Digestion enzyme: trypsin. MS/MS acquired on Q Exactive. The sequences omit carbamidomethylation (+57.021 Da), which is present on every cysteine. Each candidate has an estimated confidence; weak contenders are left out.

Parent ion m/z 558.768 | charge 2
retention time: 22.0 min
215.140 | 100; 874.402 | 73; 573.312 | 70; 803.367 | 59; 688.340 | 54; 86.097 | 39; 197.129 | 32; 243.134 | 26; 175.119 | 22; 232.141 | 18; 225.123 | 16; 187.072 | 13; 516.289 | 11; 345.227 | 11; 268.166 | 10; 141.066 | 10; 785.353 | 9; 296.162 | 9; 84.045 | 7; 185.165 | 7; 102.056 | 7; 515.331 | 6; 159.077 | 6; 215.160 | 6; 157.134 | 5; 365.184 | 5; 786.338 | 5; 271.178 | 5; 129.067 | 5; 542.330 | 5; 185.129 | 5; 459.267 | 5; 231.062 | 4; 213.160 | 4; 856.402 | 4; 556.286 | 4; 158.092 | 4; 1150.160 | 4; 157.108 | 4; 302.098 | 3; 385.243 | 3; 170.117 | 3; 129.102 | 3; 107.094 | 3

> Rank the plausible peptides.
ELADDGGNLGR (0.99)

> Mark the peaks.
| m/z | ion |
|---|---|
| 215.140 | a2 |
| 874.402 | y9 |
| 573.312 | y6 |
| 803.367 | y8 |
| 688.340 | y7 |
| 86.097 | imm L/I |
| 243.134 | b2 |
| 175.119 | y1 |
| 232.141 | y2 |
| 225.123 | b2-H2O |
| 187.072 | internal AD |
| 516.289 | y5 |
| 345.227 | y3 |
| 785.353 | y8-H2O |
| 296.162 | b3-H2O |
| 84.045 | imm E-H2O |
| 102.056 | a1 |
| 159.077 | internal AD-CO |
| 157.134 | internal LA-CO |
| 786.338 | y8-NH3 |
| 185.129 | internal LA |
| 459.267 | y4 |
| 231.062 | internal DD |
| 556.286 | y6-NH3 |
| 158.092 | y1-NH3 |
| 157.108 | y1-H2O |
| 302.098 | internal ADD |

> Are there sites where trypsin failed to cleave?
Missed cleavages: none.

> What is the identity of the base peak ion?
m/z 215.140 is due to a2, that is, the first 2 residues (EL), charge 1+, minus CO.

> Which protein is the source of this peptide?
Pantoate--beta-alanine ligase (FUG_LOCUS416577, A0A4E9E5L9, Gibberella zeae), residues 125 to 135; the same sequence is also encoded elsewhere (other genes: 1).

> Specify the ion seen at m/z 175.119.
You are looking at y1 at m/z 175.119, which corresponds to the last residue (R), charge 1+.